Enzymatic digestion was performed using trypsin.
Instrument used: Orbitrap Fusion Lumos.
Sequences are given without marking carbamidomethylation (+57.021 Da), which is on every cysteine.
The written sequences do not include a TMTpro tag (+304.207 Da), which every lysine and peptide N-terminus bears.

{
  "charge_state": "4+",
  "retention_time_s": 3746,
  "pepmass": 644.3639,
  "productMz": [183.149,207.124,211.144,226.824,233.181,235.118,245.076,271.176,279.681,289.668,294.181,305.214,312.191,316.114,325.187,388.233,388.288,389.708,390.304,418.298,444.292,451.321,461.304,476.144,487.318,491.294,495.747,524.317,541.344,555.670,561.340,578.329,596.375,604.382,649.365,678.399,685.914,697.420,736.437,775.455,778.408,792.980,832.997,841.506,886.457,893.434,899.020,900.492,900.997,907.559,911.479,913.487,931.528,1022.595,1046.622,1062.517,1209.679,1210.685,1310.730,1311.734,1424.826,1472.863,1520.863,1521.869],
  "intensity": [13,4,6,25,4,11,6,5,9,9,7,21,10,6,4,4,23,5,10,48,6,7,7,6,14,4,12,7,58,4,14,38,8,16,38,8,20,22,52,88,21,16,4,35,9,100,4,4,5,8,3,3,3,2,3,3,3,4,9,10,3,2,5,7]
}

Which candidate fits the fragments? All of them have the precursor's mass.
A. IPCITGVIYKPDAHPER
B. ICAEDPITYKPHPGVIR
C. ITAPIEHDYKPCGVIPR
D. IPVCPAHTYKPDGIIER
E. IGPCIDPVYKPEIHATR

(B)
Tally of matched b and y ions: 1 for A, 20 for B, 3 for C, 3 for D and 1 for E.

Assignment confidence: 0.99
What each peak is: 893.434 [b5] | 775.455 [y7] | 541.344 [y5] | 736.437 [y10^2] | 418.298 [b1] | 649.365 [b3] | 578.329 [b2] | 841.506 [y12^2] | 697.420 [int(TYK)] | 778.408 [b4] | 305.214 [tag ion] | 685.914 [y9^2] | 792.980 [y11^2] | 604.382 [y8^2] | 561.340 [y12^3] | 183.149 [int(PI-28)] | 235.118 [int(PH)] | 312.191 [int(PIT)] | 390.304 [a1] | 596.375 [int(YK)] | 678.399 [y6] | 907.559 [int(PITYK)] | 524.317 [y5-17] | 294.181 [int(PIT-18)] | 476.144 [int(CAED)] | 211.144 [int(PI)] | 245.076 [int(ED)] | 444.292 [y4] | 316.114 [int(AED)] | 900.997 [b10^2 13C] | 271.176 [y5^2] | 832.997 [y12-17^2] | 899.020 [y13^2] | 491.294 [y10^3] | 207.124 [int(PH-28)] | 388.233 [y7^2] | 900.492 [b10^2]